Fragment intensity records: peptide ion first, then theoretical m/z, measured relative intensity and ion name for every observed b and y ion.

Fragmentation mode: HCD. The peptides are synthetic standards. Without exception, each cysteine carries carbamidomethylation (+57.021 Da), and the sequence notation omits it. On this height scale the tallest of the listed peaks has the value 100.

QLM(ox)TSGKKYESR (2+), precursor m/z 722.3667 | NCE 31
| 242.150 | 13 | (b2)
| 262.151 | 45 | (y2)
| 389.185 | 8 | (b3)
| 391.194 | 10 | (y3)
| 528.278 | 8 | (y9++)
| 554.257 | 18 | (y4)
| 601.795 | 35 | (y10++)
| 658.337 | 13 | (y11++)
| 682.352 | 100 | (y5)
| 867.468 | 15 | (y7)
| 954.500 | 17 | (y8)
| 1055.548 | 28 | (y9)
| 1202.583 | 17 | (y10)

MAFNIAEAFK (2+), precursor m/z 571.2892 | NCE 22
| 147.113 | 13 | (y1)
| 203.085 | 78 | (b2)
| 294.181 | 7 | (y2)
| 350.153 | 20 | (b3)
| 365.218 | 11 | (y3)
| 464.196 | 13 | (b4)
| 470.250 | 46 | (y8++)
| 494.261 | 15 | (y4)
| 505.769 | 7 | (y9++)
| 565.298 | 80 | (y5)
| 577.280 | 20 | (b5)
| 648.317 | 4 | (b6)
| 678.382 | 26 | (y6)
| 777.360 | 2 | (b7)
| 792.425 | 50 | (y7)
| 848.397 | 4 | (b8)
| 939.493 | 100 | (y8)
| 995.466 | 4 | (b9)
| 1010.531 | 37 | (y9)

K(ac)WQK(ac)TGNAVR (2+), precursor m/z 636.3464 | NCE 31
| 175.119 | 11 | (y1)
| 274.187 | 5 | (y2)
| 345.224 | 5 | (y3)
| 357.192 | 39 | (b2)
| 458.254 | 4 | (y8++)
| 459.267 | 4 | (y4)
| 485.251 | 16 | (b3)
| 516.289 | 26 | (y5)
| 551.294 | 5 | (y9++)
| 617.337 | 48 | (y6)
| 655.356 | 5 | (b4)
| 756.404 | 1 | (b5)
| 787.442 | 56 | (y7)
| 915.501 | 100 | (y8)
| 998.505 | 1 | (b8)
| 1101.580 | 22 | (y9)

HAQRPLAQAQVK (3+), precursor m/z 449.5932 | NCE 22
| 147.113 | 26 | (y1)
| 209.103 | 28 | (b2)
| 246.181 | 10 | (y2)
| 247.135 | 11 | (b4++)
| 352.204 | 2 | (b6++)
| 387.722 | 4 | (b7++)
| 427.758 | 5 | (y8++)
| 445.277 | 4 | (y4)
| 451.751 | 13 | (b8++)
| 487.270 | 21 | (b9++)
| 493.263 | 3 | (b4)
| 505.809 | 4 | (y9++)
| 551.299 | 97 | (b10++)
| 569.838 | 70 | (y10++)
| 573.336 | 4 | (y5)
| 600.833 | 46 | (b11++)
| 605.357 | 100 | (y11++)
| 644.373 | 5 | (y6)
| 854.509 | 6 | (y8)
| 973.533 | 1 | (b9)